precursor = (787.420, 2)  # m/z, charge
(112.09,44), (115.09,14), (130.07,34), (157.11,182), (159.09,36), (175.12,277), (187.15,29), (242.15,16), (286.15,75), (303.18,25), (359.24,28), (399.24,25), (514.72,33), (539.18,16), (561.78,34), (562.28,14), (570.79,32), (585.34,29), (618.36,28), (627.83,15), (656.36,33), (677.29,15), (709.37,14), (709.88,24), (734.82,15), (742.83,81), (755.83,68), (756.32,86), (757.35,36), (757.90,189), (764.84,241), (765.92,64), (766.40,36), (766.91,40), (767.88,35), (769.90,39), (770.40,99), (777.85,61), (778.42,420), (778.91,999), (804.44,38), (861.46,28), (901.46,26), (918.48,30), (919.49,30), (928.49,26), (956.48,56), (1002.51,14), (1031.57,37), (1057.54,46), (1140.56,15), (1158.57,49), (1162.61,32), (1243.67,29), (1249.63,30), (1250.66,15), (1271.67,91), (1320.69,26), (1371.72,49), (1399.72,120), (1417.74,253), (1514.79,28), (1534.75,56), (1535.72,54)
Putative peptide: RPASMLNWTTLQR [confident, 99%]
Modifications: none
Molecular formula: C68H112N22O19S
Cleavages seen: 12 of 12
Taxon: Homo sapiens
Order not shown by the fragments: none
Peak labels: 112.09 is R-NH3 immonium | 157.11 is y1-H2O | 159.09 is W immonium | 175.12 is y1 | 242.15 is internal LQ | 286.15 is y2-NH3 | 303.18 is y2 | 399.24 is y3-NH3 | 570.79 is b10-H2O²⁺ | 618.36 is y5 | 627.83 is b11-NH3²⁺ | 656.36 is b6 | 709.37 is y12²⁺ | 709.88 is y12²⁺ 13C | 770.40 is b7 | 778.42 is precursor-H2O²⁺ | 778.91 is precursor-NH3²⁺ | 804.44 is y6 | 901.46 is y7-NH3 | 918.48 is y7 | 919.49 is y7 13C | 928.49 is a8 | 956.48 is b8 | 1031.57 is y8 | 1057.54 is b9 | 1140.56 is b10-H2O | 1158.57 is b10 | 1162.61 is y9 | 1243.67 is a11 | 1249.63 is y10 | 1271.67 is b11 | 1320.69 is y11 | 1371.72 is a12 | 1399.72 is b12 | 1417.74 is y12

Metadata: Sample species: Homo sapiens. The protease here was trypsin. The fragmentation method was HCD.